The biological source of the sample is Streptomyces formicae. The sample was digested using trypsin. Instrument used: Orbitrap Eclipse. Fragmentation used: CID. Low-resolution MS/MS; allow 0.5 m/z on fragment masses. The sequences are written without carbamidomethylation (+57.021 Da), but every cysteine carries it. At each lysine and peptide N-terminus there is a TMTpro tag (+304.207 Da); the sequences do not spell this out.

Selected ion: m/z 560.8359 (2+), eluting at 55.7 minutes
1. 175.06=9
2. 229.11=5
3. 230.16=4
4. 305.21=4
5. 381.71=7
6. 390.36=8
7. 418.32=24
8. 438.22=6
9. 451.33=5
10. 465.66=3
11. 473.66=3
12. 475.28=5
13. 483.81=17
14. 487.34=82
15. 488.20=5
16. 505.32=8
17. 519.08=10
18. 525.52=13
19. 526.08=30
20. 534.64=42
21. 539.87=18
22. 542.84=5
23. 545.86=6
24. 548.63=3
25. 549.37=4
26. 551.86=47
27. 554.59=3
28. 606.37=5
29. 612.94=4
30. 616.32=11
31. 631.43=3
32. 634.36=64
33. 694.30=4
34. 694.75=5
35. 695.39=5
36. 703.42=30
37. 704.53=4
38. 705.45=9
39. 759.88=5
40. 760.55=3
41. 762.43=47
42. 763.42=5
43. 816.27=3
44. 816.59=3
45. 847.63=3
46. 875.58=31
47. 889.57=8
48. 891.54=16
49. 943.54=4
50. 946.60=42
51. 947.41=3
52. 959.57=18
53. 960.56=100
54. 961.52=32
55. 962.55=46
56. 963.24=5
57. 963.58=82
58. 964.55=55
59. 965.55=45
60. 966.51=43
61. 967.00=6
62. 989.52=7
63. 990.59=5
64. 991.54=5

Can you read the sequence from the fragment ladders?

A neutral mass of 1119.657 Da follows from the precursor at m/z 560.8359 with charge 2+.

y-ion series, C-terminus onward, starting at 19.018 (water plus a proton):
y1 175.06: +156.04 = R
y? 487.34: +312.28 = a mass that would fit R + R
y? 616.32: +128.98 = E
y? 703.42: +87.10 = S
From the end of the y ladder to the whole peptide (MH+): 417.24 = L/I with the terminal +304.21

Reading the b ions from the N-terminus, with a proton (1.007) as the start:
b1 418.32: +417.31 = L/I with the terminal +304.21
b2 505.32: +87.00 = S
b3 634.36: +129.04 = E
b4 705.45: +71.09 = A
b5 762.43: +56.98 = G
b6 875.58: +113.15 = L/I
b7 946.60: +71.02 = A
The whole peptide (MH+ - H2O) lies 156.05 above the last b ion, matching R

It matches LSEAGLAR, which is 1119.657 Da by calculation. Note that the steps do not separate L from I.

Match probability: 99%
Annotation:
m/z 175.06: y1
m/z 487.34: y5
m/z 616.32: y6
m/z 703.42: y7
m/z 418.32: b1
m/z 505.32: b2
m/z 634.36: b3
m/z 705.45: b4
m/z 762.43: b5
m/z 875.58: b6
m/z 946.60: b7
m/z 229.11: y2-NH3
m/z 390.36: a1
m/z 606.37: a3
m/z 551.86: prec-H2O++
m/z 488.20: y5 isotope
m/z 704.53: y7 isotope
m/z 763.42: b5 isotope
m/z 947.41: b7 isotope